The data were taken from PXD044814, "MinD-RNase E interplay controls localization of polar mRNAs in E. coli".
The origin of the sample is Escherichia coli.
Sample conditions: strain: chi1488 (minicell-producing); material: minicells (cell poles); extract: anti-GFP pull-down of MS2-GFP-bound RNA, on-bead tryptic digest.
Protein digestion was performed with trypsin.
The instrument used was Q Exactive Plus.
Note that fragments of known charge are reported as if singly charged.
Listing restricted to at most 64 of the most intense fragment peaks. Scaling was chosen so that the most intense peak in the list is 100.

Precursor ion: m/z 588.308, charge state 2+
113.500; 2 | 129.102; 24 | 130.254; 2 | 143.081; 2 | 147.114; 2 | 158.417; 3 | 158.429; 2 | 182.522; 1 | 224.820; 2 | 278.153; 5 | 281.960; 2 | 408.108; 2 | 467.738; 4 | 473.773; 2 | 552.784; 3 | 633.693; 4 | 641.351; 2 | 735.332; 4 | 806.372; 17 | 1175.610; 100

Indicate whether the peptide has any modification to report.
No modifications to list.

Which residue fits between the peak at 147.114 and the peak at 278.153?
Taking the difference yields 131.039, in agreement with methionine (M), residue mass 131.040.

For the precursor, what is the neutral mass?
Subtract 1.00728 from the m/z and multiply the result by 2: 1174.601 Da.

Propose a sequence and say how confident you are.
1. AAVKAAAEGEMK, firm, 99%

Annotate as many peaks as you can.
| m/z | ion |
|---|---|
| 147.11 | y1 |
| 278.15 | y2 |
| 735.33 | y7 |
| 806.37 | y8 |
| 467.74 | y9(2+) |
| 552.78 | y11(2+) |
| 143.08 | b2 |
| 129.10 | y1-H2O |
| 1175.61 | precursor |